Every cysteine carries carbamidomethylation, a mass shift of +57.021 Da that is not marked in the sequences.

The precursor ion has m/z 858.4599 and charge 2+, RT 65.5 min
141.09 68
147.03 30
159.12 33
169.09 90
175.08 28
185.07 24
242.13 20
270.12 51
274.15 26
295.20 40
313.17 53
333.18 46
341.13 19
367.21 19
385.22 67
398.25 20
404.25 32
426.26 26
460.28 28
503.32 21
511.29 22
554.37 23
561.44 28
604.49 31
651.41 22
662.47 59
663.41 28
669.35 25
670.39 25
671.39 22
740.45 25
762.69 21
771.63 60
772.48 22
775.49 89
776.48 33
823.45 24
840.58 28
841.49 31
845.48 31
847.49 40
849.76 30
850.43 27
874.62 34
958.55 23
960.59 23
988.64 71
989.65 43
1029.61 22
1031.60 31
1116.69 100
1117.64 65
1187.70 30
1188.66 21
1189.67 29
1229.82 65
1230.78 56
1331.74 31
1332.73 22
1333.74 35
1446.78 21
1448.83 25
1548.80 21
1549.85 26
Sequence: SSPSQLQNVITTWVR (0.99)
Mass error: +2.9 ppm
Explained intensity: 42%
Source protein: Mitochondrial 3' processome subunit 2 (MPSS2, A0A120KVR5)
Residues: 703-717
Species: Trypanosoma brucei
Order not shown by the fragments: P3-Q5, V14-R15
What each peak is: 147.03 a2, 159.12 W immonium, 175.08 b2 or y1, 274.15 y2, 341.13 b4-18, 460.28 y3, 561.44 y4, 662.47 y5, 663.41 y5+i, 762.69 y13-18^2, 771.63 y13^2, 775.49 y6, 776.48 y6+i, 849.76 parent-18^2, 874.62 y7, 988.64 y8, 989.65 y8+i, 1116.69 y9, 1117.64 y9+i, 1229.82 y10, 1230.78 y10+i

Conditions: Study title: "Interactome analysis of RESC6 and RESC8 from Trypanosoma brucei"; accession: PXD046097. Sample source (organism): Trypanosoma brucei. Recorded for this sample: strain: procyclic form 29-13; material: mitochondrial extract; extract: streptavidin pulldown of biotinylated proteins; genotype: RESC6-TurboID, RESC14 RNAi. Enzyme used for proteolysis: trypsin. Which instrument and fragmentation? Orbitrap Fusion Lumos and HCD. The fragment scans are low resolution (about ±0.5 m/z).